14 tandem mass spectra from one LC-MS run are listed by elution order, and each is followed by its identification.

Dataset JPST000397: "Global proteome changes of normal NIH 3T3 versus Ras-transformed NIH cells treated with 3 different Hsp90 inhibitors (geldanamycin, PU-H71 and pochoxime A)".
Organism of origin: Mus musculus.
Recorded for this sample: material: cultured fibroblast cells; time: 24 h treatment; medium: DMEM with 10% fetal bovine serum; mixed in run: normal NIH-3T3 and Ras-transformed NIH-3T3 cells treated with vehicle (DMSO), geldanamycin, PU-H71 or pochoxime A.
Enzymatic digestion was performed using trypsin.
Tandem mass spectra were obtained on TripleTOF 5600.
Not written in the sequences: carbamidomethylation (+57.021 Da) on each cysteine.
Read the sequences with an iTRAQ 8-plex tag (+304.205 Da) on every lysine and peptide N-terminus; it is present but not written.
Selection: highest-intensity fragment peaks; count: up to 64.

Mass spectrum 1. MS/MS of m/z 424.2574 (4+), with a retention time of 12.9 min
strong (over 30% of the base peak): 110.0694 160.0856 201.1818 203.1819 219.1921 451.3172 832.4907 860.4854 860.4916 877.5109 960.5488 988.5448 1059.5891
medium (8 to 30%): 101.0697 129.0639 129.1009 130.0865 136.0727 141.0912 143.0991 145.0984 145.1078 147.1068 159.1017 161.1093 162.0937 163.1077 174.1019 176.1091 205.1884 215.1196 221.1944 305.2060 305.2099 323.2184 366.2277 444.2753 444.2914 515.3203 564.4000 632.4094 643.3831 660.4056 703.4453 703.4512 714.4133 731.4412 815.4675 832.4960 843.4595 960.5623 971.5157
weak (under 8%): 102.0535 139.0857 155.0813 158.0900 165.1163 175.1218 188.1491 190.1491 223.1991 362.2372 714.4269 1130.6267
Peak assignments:
451.3172  y1 +K
564.4000  y2 +L
660.4056  b3 +RAQ
731.4412  b4 +A
366.2277  b4 2+
860.4916  b5 +E
988.5448  b6 +Q
1059.5891  b7 +A
1130.6267  b8 +A
515.3203  b2-NH3
643.3831  b3-NH3
714.4133  b4-NH3
843.4595  b5-NH3
971.5157  b6-NH3
632.4094  a3
703.4512  a4
832.4907  a5
960.5488  a6
101.0697  immonium Q
102.0535  immonium E
305.2099  whole tag
Proposed sequence: RAQAEQAALK - 99%

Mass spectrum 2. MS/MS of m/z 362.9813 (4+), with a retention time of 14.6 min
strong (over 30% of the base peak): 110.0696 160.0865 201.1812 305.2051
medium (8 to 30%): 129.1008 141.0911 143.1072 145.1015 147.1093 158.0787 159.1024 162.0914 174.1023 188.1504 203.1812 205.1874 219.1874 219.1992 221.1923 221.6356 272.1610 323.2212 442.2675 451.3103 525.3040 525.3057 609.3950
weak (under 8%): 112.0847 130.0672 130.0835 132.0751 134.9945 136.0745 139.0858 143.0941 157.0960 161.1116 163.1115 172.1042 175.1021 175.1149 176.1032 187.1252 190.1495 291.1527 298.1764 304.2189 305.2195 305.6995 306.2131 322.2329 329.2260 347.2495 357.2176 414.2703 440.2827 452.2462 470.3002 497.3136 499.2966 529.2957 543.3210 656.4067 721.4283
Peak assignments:
451.3103  y1 +K
442.2675  b1 +H
221.6356  b1 2+
543.3210  b2 +T
272.1610  b2 2+
656.4067  b3 +L
525.3057  b2-H2O
414.2703  a1
110.0696  immonium H
Proposed sequence: HTLTQIK - 90%

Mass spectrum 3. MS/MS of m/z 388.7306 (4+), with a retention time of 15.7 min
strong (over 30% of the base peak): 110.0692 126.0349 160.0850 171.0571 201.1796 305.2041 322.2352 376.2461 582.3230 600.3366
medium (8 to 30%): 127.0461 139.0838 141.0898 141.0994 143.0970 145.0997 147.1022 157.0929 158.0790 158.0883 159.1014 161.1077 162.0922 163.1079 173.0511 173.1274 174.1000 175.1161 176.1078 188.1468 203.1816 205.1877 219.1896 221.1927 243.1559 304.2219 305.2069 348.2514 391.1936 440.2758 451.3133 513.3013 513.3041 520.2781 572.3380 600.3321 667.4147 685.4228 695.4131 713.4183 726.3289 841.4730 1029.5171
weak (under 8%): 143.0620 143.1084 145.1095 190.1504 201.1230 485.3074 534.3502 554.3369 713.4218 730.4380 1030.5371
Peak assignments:
451.3133  y1 +K
376.2461  b1 +A
513.3041  b2 +H
600.3366  b3 +S
713.4218  b4 +I
841.4730  b5 +Q
534.3502  y2-CH4SO
582.3230  b3-H2O
695.4131  b4-H2O
348.2514  a1
485.3074  a2
572.3380  a3
685.4228  a4
110.0692  immonium H
Proposed sequence: AHSIQIM[+15.9949]K - 99%

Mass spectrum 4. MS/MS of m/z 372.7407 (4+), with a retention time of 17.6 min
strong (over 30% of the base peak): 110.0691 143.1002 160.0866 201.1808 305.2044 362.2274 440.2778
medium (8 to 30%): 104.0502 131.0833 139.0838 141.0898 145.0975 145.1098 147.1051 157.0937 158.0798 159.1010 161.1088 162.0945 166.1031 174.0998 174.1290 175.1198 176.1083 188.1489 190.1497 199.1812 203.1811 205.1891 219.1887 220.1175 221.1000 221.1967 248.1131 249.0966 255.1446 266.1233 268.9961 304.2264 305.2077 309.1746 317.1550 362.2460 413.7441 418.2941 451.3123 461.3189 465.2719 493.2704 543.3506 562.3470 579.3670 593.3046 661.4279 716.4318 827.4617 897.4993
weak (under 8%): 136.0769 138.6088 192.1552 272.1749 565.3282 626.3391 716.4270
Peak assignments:
451.3123  y1 +K
579.3670  y2 +Q
716.4318  y3 +H
418.2941  b1 +I
562.3470  y2-NH3
827.4617  y4-NH3
110.0691  immonium H
Proposed sequence: ILIQHQK - 90%

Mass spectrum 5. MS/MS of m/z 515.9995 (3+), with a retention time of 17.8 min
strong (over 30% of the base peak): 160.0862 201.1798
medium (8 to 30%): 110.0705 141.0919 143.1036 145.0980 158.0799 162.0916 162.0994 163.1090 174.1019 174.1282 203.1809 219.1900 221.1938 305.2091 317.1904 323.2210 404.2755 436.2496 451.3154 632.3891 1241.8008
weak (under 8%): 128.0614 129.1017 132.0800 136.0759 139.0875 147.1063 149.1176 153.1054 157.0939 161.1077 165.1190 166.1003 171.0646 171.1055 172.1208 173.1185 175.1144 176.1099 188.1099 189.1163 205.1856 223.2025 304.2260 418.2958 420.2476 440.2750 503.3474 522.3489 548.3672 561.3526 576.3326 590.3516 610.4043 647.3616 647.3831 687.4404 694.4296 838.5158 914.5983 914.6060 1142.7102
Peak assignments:
451.3154  y1 +K
548.3672  y2 +P
914.6060  y5 +PIR
1142.7102  y7 +VE
404.2755  b1 +V
503.3474  b2 +V
632.3891  b3 +E
687.4404  y3-NH3
305.2091  whole tag
Proposed sequence: VVEPIRPK - 90%

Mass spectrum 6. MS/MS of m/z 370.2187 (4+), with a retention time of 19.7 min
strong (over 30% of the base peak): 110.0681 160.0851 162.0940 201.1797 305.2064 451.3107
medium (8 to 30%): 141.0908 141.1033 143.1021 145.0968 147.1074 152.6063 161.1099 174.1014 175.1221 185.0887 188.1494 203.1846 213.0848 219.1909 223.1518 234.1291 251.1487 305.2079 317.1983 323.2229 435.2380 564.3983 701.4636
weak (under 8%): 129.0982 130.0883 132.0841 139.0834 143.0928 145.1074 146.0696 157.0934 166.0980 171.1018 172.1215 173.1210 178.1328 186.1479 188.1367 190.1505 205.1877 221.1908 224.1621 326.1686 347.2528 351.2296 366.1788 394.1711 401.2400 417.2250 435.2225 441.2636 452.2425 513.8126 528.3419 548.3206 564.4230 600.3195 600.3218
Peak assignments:
451.3107  y1 +K
564.3983  y2 +L
701.4636  y3 +H
351.2296  y3 2+
513.8126  y6 2+ +PDL
452.2425  b1 +M[+15.9949]
600.3218  b3-CH4SO
110.0681  immonium H
305.2079  whole tag
Proposed sequence: M[+15.9949]PDLHLK - 90%

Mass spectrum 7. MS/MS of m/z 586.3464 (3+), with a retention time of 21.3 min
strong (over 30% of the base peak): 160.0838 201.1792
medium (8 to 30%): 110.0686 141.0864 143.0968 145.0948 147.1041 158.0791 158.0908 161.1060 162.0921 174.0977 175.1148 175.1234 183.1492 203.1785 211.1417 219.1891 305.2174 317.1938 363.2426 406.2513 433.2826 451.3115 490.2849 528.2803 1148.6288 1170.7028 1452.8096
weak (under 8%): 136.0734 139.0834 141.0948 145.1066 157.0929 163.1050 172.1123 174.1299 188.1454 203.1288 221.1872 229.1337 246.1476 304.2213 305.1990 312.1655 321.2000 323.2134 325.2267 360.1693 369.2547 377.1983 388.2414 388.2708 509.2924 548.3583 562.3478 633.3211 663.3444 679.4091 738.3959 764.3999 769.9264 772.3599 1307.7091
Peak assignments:
377.1983  y3 +MAR
490.2849  y4 +I
738.3959  b4
1170.7028  b5 +K
158.0908  y1-NH3
229.1337  y2-NH3
360.1693  y3-NH3
Proposed sequence: TFQGKPIMAR - 90%

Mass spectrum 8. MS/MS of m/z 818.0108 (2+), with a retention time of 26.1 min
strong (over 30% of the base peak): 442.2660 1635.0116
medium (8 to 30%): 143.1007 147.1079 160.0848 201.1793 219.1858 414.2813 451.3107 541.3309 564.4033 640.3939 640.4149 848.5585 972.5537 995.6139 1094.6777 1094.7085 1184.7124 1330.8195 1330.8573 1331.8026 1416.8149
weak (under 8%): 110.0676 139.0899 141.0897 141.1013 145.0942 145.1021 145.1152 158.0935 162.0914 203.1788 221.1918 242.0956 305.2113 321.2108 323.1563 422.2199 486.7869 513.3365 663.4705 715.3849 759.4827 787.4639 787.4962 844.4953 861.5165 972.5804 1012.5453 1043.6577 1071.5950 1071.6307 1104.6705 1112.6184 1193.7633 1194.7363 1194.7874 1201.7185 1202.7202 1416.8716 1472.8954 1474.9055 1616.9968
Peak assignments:
451.3107  y1 +K
564.4033  y2 +I
663.4705  y3 +V
848.5585  y5 +GQ
995.6139  y6 +F
1094.6777  y7 +V
1193.7633  y8 +V
442.2660  b1 +H
541.3309  b2 +V
640.4149  b3 +V
787.4639  b4 +F
844.4953  b5 +G
972.5537  b6 +Q
486.7869  b6 2+
1071.6307  b7 +V
1184.7124  b8 +I
414.2813  a1
513.3365  a2
759.4827  a4
1635.0116  precursor
305.2113  whole tag
Proposed sequence: HVVFGQVIK - 99%

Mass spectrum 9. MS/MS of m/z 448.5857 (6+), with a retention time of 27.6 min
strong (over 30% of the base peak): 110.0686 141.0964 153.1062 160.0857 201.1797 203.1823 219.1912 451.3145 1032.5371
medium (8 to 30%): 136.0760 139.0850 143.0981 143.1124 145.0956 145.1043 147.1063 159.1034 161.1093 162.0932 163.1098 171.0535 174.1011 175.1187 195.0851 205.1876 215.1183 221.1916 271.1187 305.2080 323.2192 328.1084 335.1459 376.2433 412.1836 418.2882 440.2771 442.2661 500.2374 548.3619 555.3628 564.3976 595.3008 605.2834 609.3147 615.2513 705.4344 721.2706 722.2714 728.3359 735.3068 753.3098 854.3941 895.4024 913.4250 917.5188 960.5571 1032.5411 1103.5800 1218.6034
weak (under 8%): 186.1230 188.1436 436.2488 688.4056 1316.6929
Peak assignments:
451.3145  y1 +K
564.3976  y2 +L
418.2882  y5 2+ +GTI
705.4344  b3 +IMR
917.5188  b5 +PD
1032.5411  b6 +D
1103.5800  b7 +A
609.3147  b8 2+ +N
1316.6929  b9 +V
688.4056  b3-NH3
110.0686  immonium H
Proposed sequence: IMRPDDANVAGNVHGGTILK - 90%

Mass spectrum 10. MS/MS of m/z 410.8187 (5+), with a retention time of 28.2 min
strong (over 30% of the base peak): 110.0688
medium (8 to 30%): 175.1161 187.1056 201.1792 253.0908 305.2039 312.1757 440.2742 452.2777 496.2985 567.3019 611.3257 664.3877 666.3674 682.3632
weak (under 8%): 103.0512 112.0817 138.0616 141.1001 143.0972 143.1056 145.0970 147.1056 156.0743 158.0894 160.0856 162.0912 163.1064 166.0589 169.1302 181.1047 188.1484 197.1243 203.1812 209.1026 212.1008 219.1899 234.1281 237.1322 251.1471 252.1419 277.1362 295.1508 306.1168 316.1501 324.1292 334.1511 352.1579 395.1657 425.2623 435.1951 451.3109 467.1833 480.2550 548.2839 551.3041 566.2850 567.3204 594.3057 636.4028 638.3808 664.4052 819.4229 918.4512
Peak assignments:
175.1161  y1 +R
312.1757  y2 +H
425.2623  y3 +I
496.2985  y4 +A
611.3257  y5 +D
682.3632  y6 +A
819.4229  y7 +H
452.2777  b1 +F
567.3019  b2 +D
666.3674  b3 +V
918.4512  b5 +HD
158.0894  y1-NH3
295.1508  y2-NH3
594.3057  y5-NH3
638.3808  a3
209.1026  internal HA
237.1322  internal VH
251.1471  internal LH
253.0908  internal HD
316.1501  internal DVT
324.1292  internal HAD
352.1579  internal DVH
395.1657  internal HADA
467.1833  internal DVHD
110.0688  immonium H
Proposed sequence: FDVHDVTLHADAIHR - 99%

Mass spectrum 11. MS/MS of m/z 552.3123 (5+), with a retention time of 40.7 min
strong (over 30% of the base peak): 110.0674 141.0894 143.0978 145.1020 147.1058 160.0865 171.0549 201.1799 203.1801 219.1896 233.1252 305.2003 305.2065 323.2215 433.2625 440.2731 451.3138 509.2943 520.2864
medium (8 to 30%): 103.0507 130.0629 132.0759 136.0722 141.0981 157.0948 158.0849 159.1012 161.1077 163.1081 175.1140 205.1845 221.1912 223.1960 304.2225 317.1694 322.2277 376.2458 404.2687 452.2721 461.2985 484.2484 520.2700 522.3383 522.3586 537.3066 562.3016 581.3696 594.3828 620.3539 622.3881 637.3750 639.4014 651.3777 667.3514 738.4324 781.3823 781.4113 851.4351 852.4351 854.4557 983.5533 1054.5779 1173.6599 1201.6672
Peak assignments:
451.3138  y1 +K
637.3750  y3 +GE
738.4324  y4 +T
852.4351  y12 2+
452.2721  b1 +F
509.2943  b2 +G
622.3881  b3 +L
620.3539  y3-NH3
594.3828  a3
136.0722  immonium Y
Proposed sequence: FGLKPYTSFQELTGEK - 90%

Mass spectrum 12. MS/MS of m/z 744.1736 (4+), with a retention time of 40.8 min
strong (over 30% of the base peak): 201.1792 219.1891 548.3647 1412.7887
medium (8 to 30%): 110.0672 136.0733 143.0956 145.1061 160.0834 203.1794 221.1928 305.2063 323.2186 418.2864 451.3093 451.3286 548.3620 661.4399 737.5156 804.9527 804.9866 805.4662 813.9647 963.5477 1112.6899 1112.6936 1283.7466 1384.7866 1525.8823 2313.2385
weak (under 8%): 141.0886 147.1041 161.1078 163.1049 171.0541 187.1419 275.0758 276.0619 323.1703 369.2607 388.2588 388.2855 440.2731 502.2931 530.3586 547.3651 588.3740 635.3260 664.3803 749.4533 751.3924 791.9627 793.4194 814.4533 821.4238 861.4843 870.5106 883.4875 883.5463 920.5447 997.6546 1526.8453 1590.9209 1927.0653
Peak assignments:
451.3093  y1 +K
548.3647  y2 +P
737.5156  b1 +K
369.2607  b1 2+
997.6546  b3 +FL
1112.6936  b4 +D
1283.7466  b6 +GN
1412.7887  b7 +E
1525.8823  b8 +L
813.9647  b9 2+ +T
870.5106  b10 2+ +L
963.5477  b12 2+ +AD
2313.2385  b15 +CNL
530.3586  y2-H2O
804.9527  b9-H2O 2+
805.4662  b9-NH3 2+
Proposed sequence: KFLDGNELTLADCNLLPK - 99%

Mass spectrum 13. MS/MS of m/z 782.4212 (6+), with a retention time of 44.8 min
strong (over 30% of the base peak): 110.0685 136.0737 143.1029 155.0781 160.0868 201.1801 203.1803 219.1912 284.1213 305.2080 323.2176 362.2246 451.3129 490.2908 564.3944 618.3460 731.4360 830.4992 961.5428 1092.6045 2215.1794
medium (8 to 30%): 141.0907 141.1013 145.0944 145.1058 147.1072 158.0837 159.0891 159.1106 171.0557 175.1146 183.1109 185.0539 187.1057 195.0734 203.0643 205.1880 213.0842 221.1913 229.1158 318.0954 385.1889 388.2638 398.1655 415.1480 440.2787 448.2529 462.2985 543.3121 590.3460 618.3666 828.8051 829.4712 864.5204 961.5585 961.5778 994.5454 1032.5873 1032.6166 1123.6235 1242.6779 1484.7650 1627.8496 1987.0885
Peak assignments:
451.3129  y1 +K
564.3944  y2 +L
864.5204  y5 +GEN
961.5585  y6 +P
1032.5873  y7 +A
490.2908  b2 +GQ
618.3460  b3 +Q
731.4360  b4 +L
830.4992  b5 +V
961.5428  b6 +M
1092.6045  b7 +M
1987.0885  b12
2215.1794  b14 +VE
1242.6779  b17 2+ +VLG
828.8051  b17 3+
462.2985  a2
590.3460  a3
284.1213  internal PGE
398.1655  internal PGEN
110.0685  immonium H
Proposed sequence: GQQLVMMPNKHNVEVLGILSDDVETDSVAPGENLK - 90%

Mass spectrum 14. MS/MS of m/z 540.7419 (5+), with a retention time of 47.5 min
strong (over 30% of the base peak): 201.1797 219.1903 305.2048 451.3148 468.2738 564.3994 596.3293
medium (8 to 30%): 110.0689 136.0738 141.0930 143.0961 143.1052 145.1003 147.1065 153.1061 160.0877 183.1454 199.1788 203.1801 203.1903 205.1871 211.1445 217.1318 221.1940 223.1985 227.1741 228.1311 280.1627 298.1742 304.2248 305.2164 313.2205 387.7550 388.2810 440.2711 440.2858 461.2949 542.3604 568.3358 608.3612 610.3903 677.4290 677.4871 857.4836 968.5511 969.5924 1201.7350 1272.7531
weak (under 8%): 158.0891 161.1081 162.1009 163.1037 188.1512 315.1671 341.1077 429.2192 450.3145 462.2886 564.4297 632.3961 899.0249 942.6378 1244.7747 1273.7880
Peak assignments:
451.3148  y1 +K
564.3994  y2 +L
677.4871  y3 +I
468.2738  b1 +Y
596.3293  b2 +Q
1272.7531  b5 +PFK
899.0249  b11 2+
440.2858  a1
568.3358  a2
228.1311  internal IGG
280.1627  internal PLS-H2O
298.1742  internal PLS
315.1671  internal SIGG
677.4290  internal PFK
136.0738  immonium Y
Proposed sequence: YQPFKPLSIGGIIILK - 90%